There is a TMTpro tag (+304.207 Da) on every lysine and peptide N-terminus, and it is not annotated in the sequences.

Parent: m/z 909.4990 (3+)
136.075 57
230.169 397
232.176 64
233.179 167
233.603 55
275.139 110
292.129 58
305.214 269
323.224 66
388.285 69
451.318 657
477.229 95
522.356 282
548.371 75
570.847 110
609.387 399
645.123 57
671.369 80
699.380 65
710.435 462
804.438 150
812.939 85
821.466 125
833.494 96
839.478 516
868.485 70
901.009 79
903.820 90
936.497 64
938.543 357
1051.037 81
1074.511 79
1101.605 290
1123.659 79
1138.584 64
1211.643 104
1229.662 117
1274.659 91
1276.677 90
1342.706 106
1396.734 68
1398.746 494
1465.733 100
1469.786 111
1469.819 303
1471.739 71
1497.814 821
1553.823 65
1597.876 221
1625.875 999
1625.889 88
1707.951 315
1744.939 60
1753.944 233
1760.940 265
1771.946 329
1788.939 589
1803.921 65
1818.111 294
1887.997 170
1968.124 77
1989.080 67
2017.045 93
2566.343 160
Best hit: GKAEEW(diox)GVQYVETSAK
Match confidence: 90%
Formula: C103[13C]21H195N23[15N]6O38
Monoisotopic mass: 2725.4744 Da
Intensity explained: 65%
Bonds covered: 11 of 15
Protein: Ras-related protein Ral-B (Ralb, Q9JIW9)
Organism: Mus musculus
Neutral mass: 2725.475 Da
Annotation:
136.08	immonium Y
292.13	int(QY)
305.21	tag ion
451.32	y1
522.36	y2
609.39	y3
671.37	b6²⁺
710.44	y4
804.44	b9-H2O²⁺
821.47	y5-H2O
839.48	y5
903.82	parent-NH3³⁺
938.54	y6
1051.04	b13-NH3²⁺
1101.61	y7
1123.66	b5
1138.58	b15²⁺
1229.66	y8
1398.75	b7
1469.82	a8
1497.81	b8
1597.88	a9
1625.88	b9
1760.94	a10
1788.94	b10
1888.00	b11
2017.05	b12

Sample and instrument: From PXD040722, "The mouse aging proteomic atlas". Sample from Mus musculus. Conditions of this sample: strain: C57BL/6J; genotype: wild type; mixed in run: ages 6, 15, 24 and 30 months. Cleavage enzyme: trypsin. MS/MS acquired on Orbitrap Fusion Lumos.